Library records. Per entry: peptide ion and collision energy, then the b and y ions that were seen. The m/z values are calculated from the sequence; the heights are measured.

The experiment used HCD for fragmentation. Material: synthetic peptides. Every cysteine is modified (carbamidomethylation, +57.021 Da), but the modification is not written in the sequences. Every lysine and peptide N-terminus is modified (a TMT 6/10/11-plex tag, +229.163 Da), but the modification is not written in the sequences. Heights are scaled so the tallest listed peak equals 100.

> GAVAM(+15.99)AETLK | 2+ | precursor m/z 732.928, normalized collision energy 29
287.192|12.5 b1
358.229|50.0 b2
376.276|87.5 y1
457.297|100.0 b3
489.360|25.0 y2
528.334|50.0 b4
590.407|50.0 y3
675.370|25.0 b5
719.450|25.0 y4
746.407|25.0 b6
790.487|50.0 y5
875.449|37.5 b7
937.523|25.0 y6
976.497|12.5 b8
1008.560|50.0 y7
1089.581|25.0 b9
1107.628|25.0 y8

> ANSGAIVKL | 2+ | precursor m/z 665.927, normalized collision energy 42
301.207|62.0 b1
415.250|41.0 b2
489.360|62.0 y2
502.282|19.0 b3
559.304|36.0 b4
588.428|47.0 y3
600.379|15.0 b8^2
630.341|100.0 b5
701.512|15.0 y4
743.425|66.0 b6
772.549|5.0 y5
829.571|10.0 y6
842.493|35.0 b7
916.603|8.0 y7
1030.646|9.0 y8

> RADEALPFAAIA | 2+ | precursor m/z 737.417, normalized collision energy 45
203.139|9.0 y2
443.253|57.0 b6^2
457.308|5.0 b2
491.780|100.0 b7^2
492.282|35.0 y5
565.314|45.0 b8^2
572.335|13.0 b3
600.832|15.0 b9^2
636.351|2.0 b10^2
701.378|19.0 b4
772.415|21.0 b5
885.499|42.0 b6
1129.620|5.0 b8
1200.657|5.0 b9
1271.695|2.0 b10

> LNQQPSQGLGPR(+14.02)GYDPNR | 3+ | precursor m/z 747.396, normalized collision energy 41
175.119|25.0 y1
289.162|2.0 y2
343.254|11.0 b1
386.215|100.0 y3
457.297|11.0 b2
585.356|11.0 b3
713.414|12.0 b4
721.326|2.0 y6
897.499|1.0 b6
927.987|5.0 b15^2
1082.579|2.0 b8

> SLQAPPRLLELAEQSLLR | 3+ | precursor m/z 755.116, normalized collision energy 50
175.119|70.0 y1
288.203|9.0 y2
317.202|47.0 b1
401.287|6.0 y3
430.286|50.0 b2
488.319|5.0 y4
490.298|8.0 b7^2
546.840|2.0 b8^2
558.345|100.0 b3
603.382|6.0 b9^2
616.378|13.0 y5
629.382|66.0 b4
667.903|34.0 b10^2
724.445|11.0 b11^2
726.435|3.0 b5
745.420|5.0 y6
759.964|7.0 b12^2
816.457|10.0 y7
823.488|2.0 b6
824.485|5.0 b13^2
929.541|14.0 y8
1058.584|9.0 y9
1171.668|9.0 y10
1284.752|6.0 y11
1334.799|3.0 b10

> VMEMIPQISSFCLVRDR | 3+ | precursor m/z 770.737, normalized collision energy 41
175.119|43.0 y1
223.627|1.0 y3^2
290.146|7.0 y2
329.239|27.0 b1
329.703|2.0 y5^2
409.719|2.0 y6^2
460.279|19.0 b2
483.253|3.0 y7^2
526.769|2.0 y8^2
570.285|4.0 y9^2
589.322|99.0 b3
626.827|2.0 y10^2
690.856|2.0 y11^2
720.362|100.0 b4
739.383|17.0 y12^2
795.925|2.0 y13^2
833.446|43.0 b5
861.445|2.0 y14^2
991.486|2.0 y16^2
1058.558|3.0 b7
1139.563|3.0 y9